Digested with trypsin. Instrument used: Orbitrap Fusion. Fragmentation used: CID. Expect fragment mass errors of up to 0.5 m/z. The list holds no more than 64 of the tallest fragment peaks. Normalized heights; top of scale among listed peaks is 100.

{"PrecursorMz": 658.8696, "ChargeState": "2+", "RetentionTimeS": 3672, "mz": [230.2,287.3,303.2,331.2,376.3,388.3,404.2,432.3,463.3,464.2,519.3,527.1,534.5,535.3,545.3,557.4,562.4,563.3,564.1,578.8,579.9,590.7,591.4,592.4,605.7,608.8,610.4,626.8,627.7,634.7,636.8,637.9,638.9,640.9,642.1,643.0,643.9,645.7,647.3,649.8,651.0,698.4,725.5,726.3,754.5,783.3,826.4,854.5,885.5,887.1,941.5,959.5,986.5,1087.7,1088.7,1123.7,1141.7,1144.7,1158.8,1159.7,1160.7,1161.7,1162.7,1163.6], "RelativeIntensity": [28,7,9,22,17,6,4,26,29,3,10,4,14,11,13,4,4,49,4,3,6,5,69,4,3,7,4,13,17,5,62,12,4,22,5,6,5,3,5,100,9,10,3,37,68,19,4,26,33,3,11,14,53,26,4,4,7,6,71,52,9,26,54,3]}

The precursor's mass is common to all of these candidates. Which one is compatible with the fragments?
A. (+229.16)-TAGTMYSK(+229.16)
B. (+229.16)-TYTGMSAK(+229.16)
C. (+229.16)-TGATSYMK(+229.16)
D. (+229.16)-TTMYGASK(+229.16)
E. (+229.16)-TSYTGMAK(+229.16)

Answer D: (+229.16)-TTMYGASK(+229.16). Ion matches (b and y): 7 for A, 6 for B, 6 for C, 14 for D and 5 for E.

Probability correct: 99%
Peaks accounted for: 649.8 -> parent-H2O²⁺ | 591.4 -> y4 | 754.5 -> y5 | 986.5 -> y7 | 563.3 -> b3 | 726.3 -> b4 | 885.5 -> y6 | 463.3 -> y2 | 854.5 -> b6 | 432.3 -> b2 | 331.2 -> b1 | 376.3 -> y1 | 534.5 -> y3 | 545.3 -> b3-H2O | 941.5 -> b7 | 698.4 -> a4 | 303.2 -> a1 | 287.3 -> y4-H2O²⁺ | 826.4 -> a6 | 564.1 -> b3+i | 404.2 -> a2 | 592.4 -> y4+i | 464.2 -> y2+i